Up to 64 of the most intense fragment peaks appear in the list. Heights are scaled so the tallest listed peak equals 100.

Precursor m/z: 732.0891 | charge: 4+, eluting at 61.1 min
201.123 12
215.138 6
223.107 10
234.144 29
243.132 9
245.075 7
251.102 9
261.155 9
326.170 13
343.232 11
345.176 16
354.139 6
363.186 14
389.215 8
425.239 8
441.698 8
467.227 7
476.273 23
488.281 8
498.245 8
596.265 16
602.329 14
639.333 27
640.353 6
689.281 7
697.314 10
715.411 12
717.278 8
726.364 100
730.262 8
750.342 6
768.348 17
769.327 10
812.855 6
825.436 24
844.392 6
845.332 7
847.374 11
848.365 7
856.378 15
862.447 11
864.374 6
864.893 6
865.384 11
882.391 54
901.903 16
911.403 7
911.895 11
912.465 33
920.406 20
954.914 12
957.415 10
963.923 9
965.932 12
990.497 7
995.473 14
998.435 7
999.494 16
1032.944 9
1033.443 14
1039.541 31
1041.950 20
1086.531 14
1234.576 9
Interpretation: IESHETANLQDDRN[Deamidated]SQSSSVSYLESK 95%
Chemical formula: C119H189N35O51
Monoisotopic mass: 2924.3272 Da
Matched intensity: 72%
Bond coverage: 20 of 25
Protein match: PHD finger protein 3 (PHF3, Q92576)
Residues: 459-484
Protein's organism: Homo sapiens
Order taken from the database: I1-E2, S3-H4, D12-N14, S25-K26
Annotation: 215.14: a2 | 223.11: internal-SY-CO | 234.14: y2 | 243.13: b2 | 251.10: internal-SY | 345.18: y3-H2O | 354.14: internal-ESH | 363.19: y3 | 441.70: b8^2 | 467.23: b4 | 476.27: y4 | 498.25: b9^2 | 596.27: b5 | 639.33: y5 | 697.31: b6 | 726.36: y6 | 750.34: b7-H2O | 768.35: b7 | 812.86: b14^2 | 825.44: y7 | 844.39: y15^2 | 847.37: b15-H2O^2 | 856.38: b15^2 | 864.37: b8-H2O | 882.39: b8 | 901.90: y16^2 | 911.40: b16-H2O^2 | 911.90: b16-NH3^2 | 912.47: y8 | 920.41: b16^2 | 954.91: b17-H2O^2 | 957.42: y17-NH3^2 | 963.92: b17^2 | 965.93: y17^2 | 995.47: b9 | 998.44: b18-H2O^2 | 999.49: y9 | 1041.95: b19-H2O^2 | 1086.53: y10

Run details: The analysed material came from Homo sapiens. Sample details: strain: HEK293T; material: cells (anti-FLAG immunoprecipitate); time: 48 h after transfection; extract: glycine eluate, trypsin digest. Enzymatic digestion was performed using trypsin. Instrument used: Q Exactive. Fragmentation used: HCD.